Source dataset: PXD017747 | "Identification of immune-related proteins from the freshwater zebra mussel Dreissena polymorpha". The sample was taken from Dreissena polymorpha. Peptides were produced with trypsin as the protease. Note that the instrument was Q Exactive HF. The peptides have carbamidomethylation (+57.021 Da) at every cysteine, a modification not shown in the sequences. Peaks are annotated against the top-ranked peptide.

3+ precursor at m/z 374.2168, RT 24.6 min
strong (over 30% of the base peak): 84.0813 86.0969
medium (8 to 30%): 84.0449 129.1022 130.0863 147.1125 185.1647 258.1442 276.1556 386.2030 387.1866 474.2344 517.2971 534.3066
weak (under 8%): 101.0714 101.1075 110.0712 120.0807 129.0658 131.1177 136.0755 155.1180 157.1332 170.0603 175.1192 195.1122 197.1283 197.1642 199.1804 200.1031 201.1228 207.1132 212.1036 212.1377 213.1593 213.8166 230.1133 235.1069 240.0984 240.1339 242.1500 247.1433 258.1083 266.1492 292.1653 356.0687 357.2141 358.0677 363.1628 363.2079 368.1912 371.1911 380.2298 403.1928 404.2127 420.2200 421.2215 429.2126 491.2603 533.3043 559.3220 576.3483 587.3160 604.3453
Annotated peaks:
147.11	y1
276.16	y2
404.21	y3
517.30	y4
292.17	b2
491.26	b4
604.35	b5
129.10	y1-H2O
130.09	y1-NH3
258.14	y2-H2O
386.20	y3-H2O
387.19	y3-NH3
474.23	b4-NH3
587.32	b5-NH3
101.11	a1
576.35	a5
200.10	int(AQ)
207.11	int(YA-CO)
230.11	int(QE-CO)
235.11	int(YA)
240.10	int(QE-H2O)
242.15	int(QI)
258.11	int(QE)
363.16	int(YAQ)
371.19	int(IQE)
84.04	imm(E-H2O)
84.08	imm(K-NH3)
86.10	imm(L/I)
101.07	imm(Q)
136.08	imm(Y)
Sequence: KYAQIIQEK - 0.99
Mods: none | Formula: C51H85N13O15 | Error: -0.2 ppm | Cleavages seen: 6 of 8 | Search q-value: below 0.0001 | Protein match: Myosin motor domain-containing protein (DPMN_026642, A0A9D4RDQ0) | Species: Dreissena polymorpha | Observed mass: 1119.629 Da